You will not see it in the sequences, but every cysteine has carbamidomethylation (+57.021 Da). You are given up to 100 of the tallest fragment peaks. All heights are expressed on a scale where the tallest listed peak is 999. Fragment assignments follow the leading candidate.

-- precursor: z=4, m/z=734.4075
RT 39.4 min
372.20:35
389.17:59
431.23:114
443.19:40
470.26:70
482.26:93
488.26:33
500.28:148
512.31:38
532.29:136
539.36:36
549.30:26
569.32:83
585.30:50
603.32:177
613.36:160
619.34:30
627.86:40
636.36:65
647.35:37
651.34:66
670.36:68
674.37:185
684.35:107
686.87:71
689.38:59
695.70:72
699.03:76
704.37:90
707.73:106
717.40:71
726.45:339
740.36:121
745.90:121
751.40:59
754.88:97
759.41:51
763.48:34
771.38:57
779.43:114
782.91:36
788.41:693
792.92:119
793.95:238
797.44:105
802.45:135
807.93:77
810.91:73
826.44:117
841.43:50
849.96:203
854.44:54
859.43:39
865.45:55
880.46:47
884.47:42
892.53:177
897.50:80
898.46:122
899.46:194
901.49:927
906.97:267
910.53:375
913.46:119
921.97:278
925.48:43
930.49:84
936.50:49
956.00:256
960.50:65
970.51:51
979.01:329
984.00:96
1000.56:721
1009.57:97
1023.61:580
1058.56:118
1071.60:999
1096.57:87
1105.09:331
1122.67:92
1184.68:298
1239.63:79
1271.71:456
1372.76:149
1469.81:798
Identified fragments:
- 431.23: y_3
- 470.26: int(PTSLA)
- 512.31: b_9++
- 532.29: y_4
- 603.32: y_5
- 613.36: b_5
- 636.36: y_12++
- 674.37: y_6
- 686.87: y_13++
- 726.45: b_6
- 771.38: y_7-NH3
- 788.41: y_7
- 792.92: y_15++
- 841.43: y_16-NH3++
- 849.96: y_16++
- 884.47: y_8-NH3
- 892.53: b_8-H2O
- 898.46: y_17-NH3++
- 901.49: y_8
- 906.97: y_17++
- 910.53: b_8
- 1000.56: y_9
- 1023.61: b_9
- 1071.60: y_10
- 1096.57: y_21-NH3++
- 1105.09: y_21++
- 1122.67: b_10
- 1184.68: y_11
- 1271.71: y_12
- 1372.76: y_13
- 1469.81: y_14
Match: ILEEKLPSIVNNDPTSLAVLNAATHFK
Certainty: near certain, 99%
Mods: none
Molecular formula: C132H216N34O41
Precursor mass error: +5.0 ppm
Residues whose order the peaks leave open: I1-K5, P7-S8, H25-K27

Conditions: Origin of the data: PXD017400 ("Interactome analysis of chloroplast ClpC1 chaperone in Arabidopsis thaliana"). Organism of origin: Arabidopsis thaliana. Strep-Tactin XT affinity purification, SDS-PAGE, 6 gel slices per lane, in-gel trypsin digestion, nanoLC C18 100 min gradient, Q Exactive data-dependent MS/MS. Recorded for this sample: material: rosette leaf, StrepTactin affinity eluate. The peptides result from digestion with trypsin. The instrument in this experiment was Q Exactive.